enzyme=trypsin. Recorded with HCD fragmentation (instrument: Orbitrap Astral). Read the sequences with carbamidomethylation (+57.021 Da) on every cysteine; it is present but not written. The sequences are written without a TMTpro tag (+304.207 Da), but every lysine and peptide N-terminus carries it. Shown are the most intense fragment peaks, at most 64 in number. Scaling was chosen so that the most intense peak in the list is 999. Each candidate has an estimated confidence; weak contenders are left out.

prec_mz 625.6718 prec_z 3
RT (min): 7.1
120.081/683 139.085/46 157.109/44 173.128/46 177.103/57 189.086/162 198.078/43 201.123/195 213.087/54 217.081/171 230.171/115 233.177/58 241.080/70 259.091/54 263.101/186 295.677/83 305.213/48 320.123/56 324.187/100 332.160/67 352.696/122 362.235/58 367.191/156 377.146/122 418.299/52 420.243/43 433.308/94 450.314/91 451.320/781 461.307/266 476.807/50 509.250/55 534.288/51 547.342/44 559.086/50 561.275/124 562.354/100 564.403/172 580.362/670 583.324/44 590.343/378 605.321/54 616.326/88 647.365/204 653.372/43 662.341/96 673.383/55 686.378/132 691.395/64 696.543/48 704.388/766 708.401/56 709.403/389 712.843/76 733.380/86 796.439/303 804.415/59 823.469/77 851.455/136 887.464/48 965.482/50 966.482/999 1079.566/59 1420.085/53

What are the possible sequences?
* GVEGGFDLSEEK (prob. 0.99)

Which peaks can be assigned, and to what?
y1+ +K (451.32) | y2+ +E (580.36) | y3+ +E (709.40) | y4+ +S (796.44) | b1+ +G (362.24) | b2+ +V (461.31) | b3+ +E (590.34) | b4+ +G (647.37) | b5+ +G (704.39) | b6+ +F (851.46) | b7+ +D (966.48) | b8+ +L (1079.57) | y3-H2O+ (691.40) | b5-H2O+ (686.38) | a2+ (433.31) | a3+ (562.35) | internal LS-CO (173.13) | internal SE-CO (189.09) | internal LS (201.12) | internal SE (217.08) | internal EE-H2O (241.08) | internal EE (259.09) | internal FD (263.10) | internal GFD (320.12) | internal GGFD (377.15) | immonium F (120.08) | cleaved tag (305.21)

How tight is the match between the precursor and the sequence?
Compared with the calculated m/z (625.6712), the error amounts to +0.9 ppm.

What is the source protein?
Ubiquitin carboxyl-terminal hydrolase 5 (USP5, P45974), residues 102 to 113.

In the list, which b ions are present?
b1, b2, b3, b4, b5, b6, b7 and b8.

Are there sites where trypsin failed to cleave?
No missed cleavages.